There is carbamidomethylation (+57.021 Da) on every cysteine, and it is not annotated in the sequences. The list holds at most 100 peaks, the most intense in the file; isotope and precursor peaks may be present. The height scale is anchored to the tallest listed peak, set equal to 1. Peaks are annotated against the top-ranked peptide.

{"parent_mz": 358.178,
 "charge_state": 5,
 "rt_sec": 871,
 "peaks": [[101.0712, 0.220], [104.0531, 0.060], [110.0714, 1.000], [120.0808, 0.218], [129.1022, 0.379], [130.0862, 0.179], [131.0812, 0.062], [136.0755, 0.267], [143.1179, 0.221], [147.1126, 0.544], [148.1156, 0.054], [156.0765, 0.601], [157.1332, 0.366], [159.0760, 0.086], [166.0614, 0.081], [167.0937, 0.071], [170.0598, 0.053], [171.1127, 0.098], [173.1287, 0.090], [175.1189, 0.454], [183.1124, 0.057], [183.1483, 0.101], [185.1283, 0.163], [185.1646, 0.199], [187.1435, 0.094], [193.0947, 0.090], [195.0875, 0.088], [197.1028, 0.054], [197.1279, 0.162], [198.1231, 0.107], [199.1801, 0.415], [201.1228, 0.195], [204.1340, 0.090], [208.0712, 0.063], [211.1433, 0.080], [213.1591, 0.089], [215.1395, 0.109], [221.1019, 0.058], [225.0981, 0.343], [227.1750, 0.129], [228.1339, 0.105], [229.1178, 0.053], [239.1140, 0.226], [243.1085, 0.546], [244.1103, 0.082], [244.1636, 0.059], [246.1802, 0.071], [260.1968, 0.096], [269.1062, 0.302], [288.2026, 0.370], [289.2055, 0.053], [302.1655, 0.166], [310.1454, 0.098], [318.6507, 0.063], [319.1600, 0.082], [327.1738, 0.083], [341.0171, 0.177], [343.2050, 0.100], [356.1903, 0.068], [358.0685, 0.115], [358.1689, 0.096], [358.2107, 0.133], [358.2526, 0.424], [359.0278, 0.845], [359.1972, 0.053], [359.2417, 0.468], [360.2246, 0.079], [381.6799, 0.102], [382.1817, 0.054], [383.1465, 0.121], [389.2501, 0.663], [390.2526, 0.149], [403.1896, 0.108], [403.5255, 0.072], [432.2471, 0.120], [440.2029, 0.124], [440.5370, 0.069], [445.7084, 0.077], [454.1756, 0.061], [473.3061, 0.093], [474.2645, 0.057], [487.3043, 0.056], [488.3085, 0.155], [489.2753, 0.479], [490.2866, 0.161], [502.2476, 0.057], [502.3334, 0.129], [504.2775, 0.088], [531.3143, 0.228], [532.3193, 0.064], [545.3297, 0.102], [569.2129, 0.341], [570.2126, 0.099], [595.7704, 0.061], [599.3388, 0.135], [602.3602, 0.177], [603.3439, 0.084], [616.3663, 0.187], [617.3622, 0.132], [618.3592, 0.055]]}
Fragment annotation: immonium H (110.07), y1 (156.08), y2 (243.11), y2-18 (225.10), immonium Y (136.08), b2 (239.11), immonium Q (101.07), b12^3 (440.20), b7^2 (381.68), y2 iso1 (244.11), b9^2 (445.71), b12^3 iso1 (440.54), y3 (356.19), b11^2 (595.77), b2-18 (221.10), b7^2 iso1 (382.18)
Best candidate: THAISHDAGYHQLISH
Conf.: firm
Other possibilities: -
Formula: C78H115N25O24
Calculated mass: 1785.8547 Da
Backbone bonds with an ion: 8 of 15
Precursor neutral mass: 1785.854 Da

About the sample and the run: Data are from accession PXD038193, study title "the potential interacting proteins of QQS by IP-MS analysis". Sample species: Arabidopsis thaliana. The sample: material: anthers; time: flower stage 12-15; genotype: QQS overexpression (35S:QQS-Flag); extract: anti-FLAG immunoprecipitation. The digesting enzyme was trypsin. Fragmentation by HCD; spectra measured on LTQ.